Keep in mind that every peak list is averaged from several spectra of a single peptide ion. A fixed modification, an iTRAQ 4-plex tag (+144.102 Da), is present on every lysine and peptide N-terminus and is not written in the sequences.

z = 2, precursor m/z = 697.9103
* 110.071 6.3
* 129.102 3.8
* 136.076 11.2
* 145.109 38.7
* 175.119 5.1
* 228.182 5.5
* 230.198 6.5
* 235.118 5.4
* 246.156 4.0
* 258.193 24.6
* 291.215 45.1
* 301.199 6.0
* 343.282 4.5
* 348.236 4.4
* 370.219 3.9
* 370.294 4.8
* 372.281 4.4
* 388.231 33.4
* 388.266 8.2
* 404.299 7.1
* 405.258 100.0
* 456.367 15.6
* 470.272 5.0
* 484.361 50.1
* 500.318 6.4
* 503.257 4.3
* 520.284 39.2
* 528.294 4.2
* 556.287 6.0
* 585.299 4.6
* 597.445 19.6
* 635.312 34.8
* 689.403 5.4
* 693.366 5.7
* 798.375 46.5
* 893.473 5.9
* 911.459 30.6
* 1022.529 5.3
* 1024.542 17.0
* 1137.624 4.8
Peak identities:
291.215: y1 +K
405.258: y2 +N
520.284: y3 +D
635.312: y4 +D
798.375: y5 +Y
911.459: y6 +L
1024.542: y7 +L
1137.624: y8 +I
258.193: b1 +L
484.361: b3 +IL
597.445: b4 +L
388.231: y2-NH3
503.257: y3-NH3
230.198: a1
343.282: a2
456.367: a3
689.403: precursor-NH3²⁺
136.076: imm. Y
145.109: tag ion
Peptide: LILLYDDNK
Posterior probability: 99%
Runners-up: none
Modified residues: only the fixed ones | Chemical formula: C59[13C]6H107N13[15N]2O18 | Share of listed intensity explained: 83% | Cleavages seen: 8 of 8 | Residues the ladder does not order: none

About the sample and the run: The sample was obtained from Plasmodium falciparum. Fragmentation method: HCD.